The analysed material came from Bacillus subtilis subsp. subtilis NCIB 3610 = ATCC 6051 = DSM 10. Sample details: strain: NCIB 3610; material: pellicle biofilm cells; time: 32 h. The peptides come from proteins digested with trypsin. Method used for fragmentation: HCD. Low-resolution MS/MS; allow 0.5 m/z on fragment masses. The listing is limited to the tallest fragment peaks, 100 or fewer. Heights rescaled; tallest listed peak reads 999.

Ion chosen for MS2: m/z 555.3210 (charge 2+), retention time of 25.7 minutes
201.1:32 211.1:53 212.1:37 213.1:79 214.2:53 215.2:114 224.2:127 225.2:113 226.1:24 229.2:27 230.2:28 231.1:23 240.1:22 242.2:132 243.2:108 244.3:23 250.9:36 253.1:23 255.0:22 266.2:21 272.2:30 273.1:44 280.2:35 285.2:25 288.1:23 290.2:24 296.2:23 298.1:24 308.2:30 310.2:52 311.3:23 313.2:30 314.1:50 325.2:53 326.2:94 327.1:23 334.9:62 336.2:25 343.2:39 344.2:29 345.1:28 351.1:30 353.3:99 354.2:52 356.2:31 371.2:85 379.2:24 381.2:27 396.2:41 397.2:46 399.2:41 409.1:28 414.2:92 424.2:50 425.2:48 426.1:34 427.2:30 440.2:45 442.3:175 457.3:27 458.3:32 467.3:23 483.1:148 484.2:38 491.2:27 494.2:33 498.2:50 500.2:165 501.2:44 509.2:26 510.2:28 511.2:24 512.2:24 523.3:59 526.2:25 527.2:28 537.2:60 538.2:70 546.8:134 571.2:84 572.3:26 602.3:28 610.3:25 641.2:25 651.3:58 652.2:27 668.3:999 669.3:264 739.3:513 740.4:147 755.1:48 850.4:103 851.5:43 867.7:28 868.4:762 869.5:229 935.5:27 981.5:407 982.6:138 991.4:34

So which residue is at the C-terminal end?
It is arginine (R).

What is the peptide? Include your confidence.
KLEAPAPIDR (99%)

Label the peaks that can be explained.
224.2 → b2-H2O
242.2 → b2
273.1 → y2-NH3
290.2 → y2
343.2 → a3
353.3 → b3-H2O
371.2 → b3
414.2 → a4
424.2 → b4-H2O
442.3 → b4
483.1 → y4-NH3
484.2 → y4-NH3 M+1
500.2 → y4
501.2 → y4 M+1
571.2 → y5
572.3 → y5 M+1
610.3 → b6
651.3 → y6-NH3
652.2 → y6-NH3 M+1
668.3 → y6
669.3 → y6 M+1
739.3 → y7
740.4 → y7 M+1
850.4 → y8-H2O
851.5 → y8-H2O M+1
868.4 → y8
869.5 → y8 M+1
935.5 → b9
981.5 → y9
982.6 → y9 M+1

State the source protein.
Glutamine synthetase (glnA, P12425), residues 361 to 370.